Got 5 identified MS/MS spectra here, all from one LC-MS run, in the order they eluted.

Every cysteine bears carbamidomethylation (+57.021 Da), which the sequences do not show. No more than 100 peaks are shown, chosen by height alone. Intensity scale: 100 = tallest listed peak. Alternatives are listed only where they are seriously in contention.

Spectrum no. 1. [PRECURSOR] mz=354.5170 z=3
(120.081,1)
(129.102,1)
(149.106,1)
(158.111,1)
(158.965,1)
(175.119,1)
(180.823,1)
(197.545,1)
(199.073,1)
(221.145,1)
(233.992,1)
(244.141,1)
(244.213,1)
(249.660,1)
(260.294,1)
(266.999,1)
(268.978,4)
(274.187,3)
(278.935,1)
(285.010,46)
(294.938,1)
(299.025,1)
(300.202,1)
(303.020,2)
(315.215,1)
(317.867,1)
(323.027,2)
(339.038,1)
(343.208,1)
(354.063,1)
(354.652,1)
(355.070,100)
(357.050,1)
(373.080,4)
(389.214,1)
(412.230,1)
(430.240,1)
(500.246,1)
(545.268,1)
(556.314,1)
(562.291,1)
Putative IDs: {"RSVSDQDVR": "90%"}
Modified residues: none
Precursor mass error: +2.9 ppm
Order not shown by the fragments: R1-S2
Assignments:
- 175.119: y1
- 244.141: b2
- 274.187: y2
- 315.215: a3
- 343.208: b3
- 389.214: y3
- 412.230: b4-H2O
- 430.240: b4
- 500.246: y4-NH3
- 545.268: b5

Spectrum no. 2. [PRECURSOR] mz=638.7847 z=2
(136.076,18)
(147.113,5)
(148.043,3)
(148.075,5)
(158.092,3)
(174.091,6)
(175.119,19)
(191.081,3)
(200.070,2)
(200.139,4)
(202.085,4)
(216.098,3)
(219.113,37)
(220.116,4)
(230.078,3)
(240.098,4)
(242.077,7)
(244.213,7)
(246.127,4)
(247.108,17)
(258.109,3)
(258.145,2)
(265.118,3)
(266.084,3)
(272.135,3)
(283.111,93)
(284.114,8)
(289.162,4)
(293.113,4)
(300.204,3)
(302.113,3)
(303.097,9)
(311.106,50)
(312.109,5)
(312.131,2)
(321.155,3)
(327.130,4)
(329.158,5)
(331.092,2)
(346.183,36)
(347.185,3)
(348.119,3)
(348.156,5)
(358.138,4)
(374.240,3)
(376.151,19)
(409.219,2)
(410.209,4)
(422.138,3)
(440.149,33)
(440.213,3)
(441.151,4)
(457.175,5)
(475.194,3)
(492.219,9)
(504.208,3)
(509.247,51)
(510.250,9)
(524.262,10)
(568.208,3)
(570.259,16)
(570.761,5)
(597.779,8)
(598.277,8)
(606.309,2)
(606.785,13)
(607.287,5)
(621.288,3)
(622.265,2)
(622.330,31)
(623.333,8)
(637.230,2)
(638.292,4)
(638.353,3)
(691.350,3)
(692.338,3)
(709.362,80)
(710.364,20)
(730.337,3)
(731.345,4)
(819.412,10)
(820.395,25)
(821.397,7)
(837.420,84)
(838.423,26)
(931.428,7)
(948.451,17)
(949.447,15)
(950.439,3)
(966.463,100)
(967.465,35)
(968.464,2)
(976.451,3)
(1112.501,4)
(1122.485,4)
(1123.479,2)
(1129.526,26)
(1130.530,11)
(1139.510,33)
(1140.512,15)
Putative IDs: {"M(ox)YEQSLYGNR": "99%"}
Modified residues: oxidation on M1
Precursor mass error: -0.4 ppm
Order not shown by the fragments: none
Assignments:
- 136.076: imm. Y
- 158.092: y1-NH3
- 175.119: y1
- 216.098: int(QS)
- 240.098: int(EQ-H2O)
- 247.108: b2-CH4SO
- 258.109: int(EQ)
- 265.118: int(YE-CO)
- 272.135: y2-NH3
- 283.111: a2
- 284.114: a2 M+1
- 289.162: y2
- 293.113: int(YE)
- 311.106: b2
- 312.109: b2 M+1
- 329.158: y3-NH3
- 346.183: y3
- 347.185: y3 M+1
- 376.151: b3-CH4SO
- 410.209: y7-H2O++
- 422.138: b3-H2O
- 440.149: b3
- 441.151: b3 M+1
- 492.219: y4-NH3
- 504.208: b4-CH4SO
- 509.247: y4
- 510.250: y4 M+1
- 568.208: b4
- 606.785: prec-CH4SO++
- 607.287: prec-CH4SO++ M+1
- 622.330: y5
- 623.333: y5 M+1
- 691.350: y6-H2O
- 692.338: y6-NH3
- 709.362: y6
- 710.364: y6 M+1
- 819.412: y7-H2O
- 820.395: y7-NH3
- 821.397: y7-NH3 M+1
- 837.420: y7
- 838.423: y7 M+1
- 948.451: y8-H2O
- 949.447: y8-H2O M+1
- 966.463: y8
- 967.465: y8 M+1
- 968.464: y8 M+2
- 1112.501: y9-NH3
- 1129.526: y9
- 1130.530: y9 M+1

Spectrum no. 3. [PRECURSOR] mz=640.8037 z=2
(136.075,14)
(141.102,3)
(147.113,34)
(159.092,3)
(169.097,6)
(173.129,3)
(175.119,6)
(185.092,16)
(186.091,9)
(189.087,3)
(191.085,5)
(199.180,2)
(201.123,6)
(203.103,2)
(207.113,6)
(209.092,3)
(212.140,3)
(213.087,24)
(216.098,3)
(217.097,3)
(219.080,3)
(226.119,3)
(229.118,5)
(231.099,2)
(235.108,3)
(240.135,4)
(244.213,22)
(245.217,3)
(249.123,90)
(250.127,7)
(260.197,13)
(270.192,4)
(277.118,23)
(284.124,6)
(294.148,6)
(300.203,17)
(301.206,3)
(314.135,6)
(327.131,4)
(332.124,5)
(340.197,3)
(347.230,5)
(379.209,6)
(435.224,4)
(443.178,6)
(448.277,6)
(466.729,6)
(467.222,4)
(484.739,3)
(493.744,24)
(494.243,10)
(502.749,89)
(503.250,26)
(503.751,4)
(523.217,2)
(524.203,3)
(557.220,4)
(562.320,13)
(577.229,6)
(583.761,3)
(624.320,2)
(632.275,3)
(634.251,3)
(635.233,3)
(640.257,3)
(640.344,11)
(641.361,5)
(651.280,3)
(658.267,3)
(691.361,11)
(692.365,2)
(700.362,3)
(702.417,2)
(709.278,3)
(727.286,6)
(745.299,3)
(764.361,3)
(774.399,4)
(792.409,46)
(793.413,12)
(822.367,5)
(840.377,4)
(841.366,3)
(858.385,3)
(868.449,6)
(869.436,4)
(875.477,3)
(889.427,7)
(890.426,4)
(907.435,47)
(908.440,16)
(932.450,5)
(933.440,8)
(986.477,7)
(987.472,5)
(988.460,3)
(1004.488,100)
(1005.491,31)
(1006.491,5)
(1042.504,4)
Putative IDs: {"FEPDTENTSLK": "99%"}
Modified residues: none
Precursor mass error: -0.3 ppm
Order not shown by the fragments: F1-E2
Assignments:
- 147.113: y1
- 173.129: int(SL-CO)
- 185.092: int(PD-CO)
- 189.087: int(TS)
- 201.123: int(SL)
- 203.103: int(TE-CO)
- 213.087: int(PD)
- 216.098: int(NT)
- 231.099: int(TE)
- 249.123: a2
- 250.127: a2 M+1
- 260.197: y2
- 277.118: b2
- 314.135: int(PDT)
- 347.230: y3
- 443.178: int(EPDT)
- 448.277: y4
- 493.744: y9-H2O++
- 494.243: y9-H2O++ M+1
- 502.749: y9++
- 503.250: y9++ M+1
- 503.751: y9++ M+2
- 557.220: int(PDTEN)
- 562.320: y5
- 658.267: int(PDTENT)
- 691.361: y6
- 692.365: y6 M+1
- 774.399: y7-H2O
- 792.409: y7
- 793.413: y7 M+1
- 889.427: y8-H2O
- 890.426: y8-H2O M+1
- 907.435: y8
- 908.440: y8 M+1
- 986.477: y9-H2O
- 987.472: y9-H2O M+1
- 1004.488: y9
- 1005.491: y9 M+1
- 1006.491: y9 M+2

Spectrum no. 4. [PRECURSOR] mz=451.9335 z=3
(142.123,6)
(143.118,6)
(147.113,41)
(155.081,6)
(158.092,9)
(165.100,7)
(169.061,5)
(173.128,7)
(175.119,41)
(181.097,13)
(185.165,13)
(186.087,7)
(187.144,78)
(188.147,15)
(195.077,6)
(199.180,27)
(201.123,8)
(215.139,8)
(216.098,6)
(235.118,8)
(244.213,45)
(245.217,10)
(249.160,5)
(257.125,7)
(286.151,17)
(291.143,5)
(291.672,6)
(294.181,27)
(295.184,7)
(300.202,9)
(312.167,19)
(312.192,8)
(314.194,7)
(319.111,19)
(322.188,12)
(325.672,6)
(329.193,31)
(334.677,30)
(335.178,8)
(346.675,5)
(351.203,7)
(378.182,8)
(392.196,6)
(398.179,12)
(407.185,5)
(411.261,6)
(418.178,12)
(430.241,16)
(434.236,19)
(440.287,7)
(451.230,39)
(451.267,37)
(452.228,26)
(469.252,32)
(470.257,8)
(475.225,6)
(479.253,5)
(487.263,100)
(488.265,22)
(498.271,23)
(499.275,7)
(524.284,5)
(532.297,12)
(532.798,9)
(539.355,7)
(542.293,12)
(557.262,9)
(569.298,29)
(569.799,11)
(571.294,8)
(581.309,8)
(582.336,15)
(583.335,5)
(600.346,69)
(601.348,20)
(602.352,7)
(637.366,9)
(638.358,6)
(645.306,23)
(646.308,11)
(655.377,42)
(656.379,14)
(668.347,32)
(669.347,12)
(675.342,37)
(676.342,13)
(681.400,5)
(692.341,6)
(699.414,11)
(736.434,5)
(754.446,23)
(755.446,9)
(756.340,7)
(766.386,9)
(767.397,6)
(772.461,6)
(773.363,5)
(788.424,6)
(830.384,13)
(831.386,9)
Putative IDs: {"TNKPTIVIGTPGR": "99%"}
Modified residues: none
Precursor mass error: +0.8 ppm
Order not shown by the fragments: T1-N2, K3-T5, P11-G12
Assignments:
- 158.092: y1-NH3
- 165.100: y3++
- 175.119: y1
- 216.098: b2
- 291.672: y6-H2O++
- 312.167: y3-NH3
- 312.192: int(PTI)
- 329.193: y3
- 411.261: int(PTIV)
- 430.241: y4
- 440.287: int(KPTI)
- 469.252: y5-H2O
- 470.257: y5-H2O M+1
- 487.263: y5
- 488.265: y5 M+1
- 524.284: b5-H2O
- 542.293: b5
- 582.336: y6-H2O
- 583.335: y6-H2O M+1
- 600.346: y6
- 601.348: y6 M+1
- 602.352: y6 M+2
- 637.366: b6-H2O
- 655.377: b6
- 656.379: b6 M+1
- 681.400: y7-H2O
- 699.414: y7
- 736.434: b7-H2O
- 754.446: b7
- 755.446: b7 M+1
Likely co-fragmented peptide: AGQM(ox)GFFK [z=2] - y1 147.113, b3 257.125, y2 294.181, y4 498.271, y5 645.306, y6 773.363, y7 830.384

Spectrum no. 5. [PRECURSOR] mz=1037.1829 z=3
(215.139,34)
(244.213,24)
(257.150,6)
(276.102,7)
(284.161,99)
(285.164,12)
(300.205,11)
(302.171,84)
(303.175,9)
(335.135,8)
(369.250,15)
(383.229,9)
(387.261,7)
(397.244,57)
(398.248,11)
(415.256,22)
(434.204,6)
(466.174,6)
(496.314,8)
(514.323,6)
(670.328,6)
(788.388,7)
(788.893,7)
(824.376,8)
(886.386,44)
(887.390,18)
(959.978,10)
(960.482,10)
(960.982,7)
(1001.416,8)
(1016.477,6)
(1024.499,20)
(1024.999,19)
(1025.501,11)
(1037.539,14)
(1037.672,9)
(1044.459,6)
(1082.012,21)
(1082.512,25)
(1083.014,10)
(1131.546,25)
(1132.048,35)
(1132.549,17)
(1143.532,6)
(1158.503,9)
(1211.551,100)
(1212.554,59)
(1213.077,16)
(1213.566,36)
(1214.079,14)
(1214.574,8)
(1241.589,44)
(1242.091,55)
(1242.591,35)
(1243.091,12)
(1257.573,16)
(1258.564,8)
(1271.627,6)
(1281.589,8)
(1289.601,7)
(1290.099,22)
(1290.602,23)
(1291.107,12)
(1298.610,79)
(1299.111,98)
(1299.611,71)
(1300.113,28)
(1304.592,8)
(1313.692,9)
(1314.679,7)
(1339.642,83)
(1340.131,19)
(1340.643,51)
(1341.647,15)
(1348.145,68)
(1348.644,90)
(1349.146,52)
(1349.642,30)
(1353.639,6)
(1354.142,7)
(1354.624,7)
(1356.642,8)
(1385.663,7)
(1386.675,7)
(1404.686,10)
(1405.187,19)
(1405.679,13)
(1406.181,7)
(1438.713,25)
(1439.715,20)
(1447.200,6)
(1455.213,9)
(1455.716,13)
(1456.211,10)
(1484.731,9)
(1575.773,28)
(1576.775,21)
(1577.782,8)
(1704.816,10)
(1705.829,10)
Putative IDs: {"SLTIVNGYVDETLEHVKPLDCFQFER": "99%"}
Modified residues: only the fixed ones
Precursor mass error: +1.4 ppm
Order not shown by the fragments: S1-L2, T12-L13, P18-L19, C21-R26
Assignments:
- 215.139: int(LT)
- 284.161: b3-H2O
- 285.164: b3-H2O M+1
- 302.171: b3
- 303.175: b3 M+1
- 335.135: int(NGY)
- 387.261: a4
- 397.244: b4-H2O
- 398.248: b4-H2O M+1
- 415.256: b4
- 434.204: y3-NH3
- 496.314: b5-H2O
- 514.323: b5
- 670.328: y10++
- 788.388: y12++
- 788.893: y12++ M+1
- 886.386: y6
- 887.390: y6 M+1
- 959.978: y15++
- 960.482: y15++ M+1
- 960.982: y15++ M+2
- 1001.416: y7
- 1024.499: y16++
- 1024.999: y16++ M+1
- 1025.501: y16++ M+2
- 1082.012: y17++
- 1082.512: y17++ M+1
- 1083.014: y17++ M+2
- 1131.546: y18++
- 1132.048: y18++ M+1
- 1132.549: y18++ M+2
- 1211.551: y9
- 1212.554: y9 M+1
- 1213.077: y19++
- 1213.566: y9 M+2
- 1214.574: y9 M+3
- 1241.589: y20++
- 1242.091: y20++ M+1
- 1242.591: y20++ M+2
- 1243.091: y20++ M+3
- 1289.601: y21-H2O++
- 1290.099: y21-NH3++
- 1290.602: y21-NH3++ M+1
- 1291.107: y21-NH3++ M+2
- 1298.610: y21++
- 1299.111: y21++ M+1
- 1299.611: y21++ M+2
- 1300.113: y21++ M+3
- 1339.642: y10
- 1340.643: y10 M+1
- 1341.647: y10 M+2
- 1348.145: y22++
- 1348.644: y22++ M+1
- 1349.146: y22++ M+2
- 1349.642: y22++ M+3
- 1404.686: y23++
- 1405.187: y23++ M+1
- 1405.679: y23++ M+2
- 1406.181: y23++ M+3
- 1438.713: y11
- 1439.715: y11 M+1
- 1455.213: y24++
- 1455.716: y24++ M+1
- 1456.211: y24++ M+2
- 1575.773: y12
- 1576.775: y12 M+1
- 1577.782: y12 M+2
- 1704.816: y13
- 1705.829: y13 M+1

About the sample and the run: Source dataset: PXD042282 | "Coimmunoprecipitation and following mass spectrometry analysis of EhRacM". Organism of origin: Entamoeba histolytica HM-1:IMSS. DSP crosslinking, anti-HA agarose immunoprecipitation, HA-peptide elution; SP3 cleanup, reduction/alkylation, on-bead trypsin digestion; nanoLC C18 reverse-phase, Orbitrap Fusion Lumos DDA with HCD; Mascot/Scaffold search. Recorded for this sample: strain: HM-1:IMSS; material: trophozoites; genotype: empty vector (pEhEx-HA mock); treatment: DSP crosslinking; medium: BIS medium; extract: anti-HA co-immunoprecipitation eluate. The protease used was trypsin. Instrument = Orbitrap Fusion Lumos.